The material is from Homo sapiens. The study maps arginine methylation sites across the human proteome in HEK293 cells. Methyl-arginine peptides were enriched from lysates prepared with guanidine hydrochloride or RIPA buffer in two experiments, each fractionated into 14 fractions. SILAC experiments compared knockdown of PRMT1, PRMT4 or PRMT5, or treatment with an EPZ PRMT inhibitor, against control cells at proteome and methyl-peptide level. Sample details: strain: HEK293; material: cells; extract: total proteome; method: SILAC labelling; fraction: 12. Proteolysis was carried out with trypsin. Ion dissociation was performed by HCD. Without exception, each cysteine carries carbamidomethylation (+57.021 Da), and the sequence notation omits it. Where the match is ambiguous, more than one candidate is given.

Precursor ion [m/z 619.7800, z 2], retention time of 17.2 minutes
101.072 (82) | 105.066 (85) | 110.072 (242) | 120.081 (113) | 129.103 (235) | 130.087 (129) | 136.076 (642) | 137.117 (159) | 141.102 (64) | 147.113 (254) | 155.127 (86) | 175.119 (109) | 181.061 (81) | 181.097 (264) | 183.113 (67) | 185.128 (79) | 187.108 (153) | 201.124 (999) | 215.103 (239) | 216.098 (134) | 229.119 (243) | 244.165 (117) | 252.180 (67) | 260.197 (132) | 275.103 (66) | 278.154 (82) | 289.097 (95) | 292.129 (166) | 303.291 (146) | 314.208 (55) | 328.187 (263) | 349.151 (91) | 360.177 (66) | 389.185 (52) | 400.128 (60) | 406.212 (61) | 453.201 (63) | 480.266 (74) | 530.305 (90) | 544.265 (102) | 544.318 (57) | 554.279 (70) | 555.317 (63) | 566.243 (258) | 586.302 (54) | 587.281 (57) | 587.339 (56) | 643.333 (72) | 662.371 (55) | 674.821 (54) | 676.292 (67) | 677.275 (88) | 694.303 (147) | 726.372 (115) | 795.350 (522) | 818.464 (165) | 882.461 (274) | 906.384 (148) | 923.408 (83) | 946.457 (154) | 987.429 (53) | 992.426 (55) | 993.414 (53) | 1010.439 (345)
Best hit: DLSQTQCQMK (prob. 99%)
Mods: only the fixed ones
Chemical formula: C48H83N15O19S2
Error: +1.9 ppm
Explained intensity: 42%
Protein's organism: Homo sapiens
Measured neutral mass: 1237.545 Da
Order taken from the database: D1-L2
Fragment ions:
y1: 147.113
y2: 278.154
y3: 406.212
y4: 566.243
y5: 694.303
y6: 795.350
y7: 923.408
y8: 1010.439
b2: 229.119
y1-H2O: 129.103
y1-NH3: 130.087
y3-NH3: 389.185
y5-NH3: 677.275
y7-NH3: 906.384
y7-H2O++: 453.201
y8-H2O: 992.426
y8-NH3: 993.414
a2: 201.124
imm(Q): 101.072